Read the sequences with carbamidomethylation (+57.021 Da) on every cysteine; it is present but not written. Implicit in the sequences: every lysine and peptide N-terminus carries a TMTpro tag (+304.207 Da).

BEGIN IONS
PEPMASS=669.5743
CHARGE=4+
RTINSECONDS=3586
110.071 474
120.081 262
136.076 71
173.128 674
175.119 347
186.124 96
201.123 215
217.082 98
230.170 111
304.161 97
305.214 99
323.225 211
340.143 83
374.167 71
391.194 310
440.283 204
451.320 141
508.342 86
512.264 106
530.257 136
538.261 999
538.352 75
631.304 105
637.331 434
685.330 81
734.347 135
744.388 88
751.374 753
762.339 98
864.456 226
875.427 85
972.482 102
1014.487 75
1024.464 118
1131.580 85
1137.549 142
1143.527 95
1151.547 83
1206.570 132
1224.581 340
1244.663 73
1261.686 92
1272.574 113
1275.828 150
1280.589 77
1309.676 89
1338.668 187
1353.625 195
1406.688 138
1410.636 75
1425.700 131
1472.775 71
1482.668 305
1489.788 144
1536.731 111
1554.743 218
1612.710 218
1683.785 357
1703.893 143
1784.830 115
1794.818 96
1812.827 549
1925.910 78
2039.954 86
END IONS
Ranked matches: {"TVMAHGCYLSEEELNVFSER": "90%"}
Formula: C109[13C]7H180N28[15N]2O38S2; Cleavages seen: 8 of 19; Protein: Guanine deaminase (Gda, Q9WTT6); Residues whose order the peaks leave open: T1-Y8, L9-E13
Identified fragments:
m/z 110.071: immonium H
m/z 120.081: immonium F
m/z 136.076: immonium Y
m/z 173.128: int. LS-CO
m/z 175.119: y1
m/z 201.123: int. LS
m/z 217.082: int. SE
m/z 304.161: y2
m/z 305.214: cleaved tag
m/z 340.143: int. MAH
m/z 374.167: y3-NH3
m/z 391.194: y3
m/z 538.261: y4
m/z 637.331: y5
m/z 734.347: y6-NH3
m/z 751.374: y6
m/z 864.456: y7
m/z 1206.570: b8-H2O
m/z 1224.581: b8
m/z 1406.688: b10-H2O

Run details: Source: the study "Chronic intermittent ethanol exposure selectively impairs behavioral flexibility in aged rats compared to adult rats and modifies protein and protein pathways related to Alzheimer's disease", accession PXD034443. Sample: Rattus norvegicus. Conditions of this sample: material: hippocampus; time: young adult (8 weeks old at start); tmt mix: ethanol gavage and water gavage rats; fraction: 19. Protein digestion was performed with trypsin. Instrument: Q Exactive HF.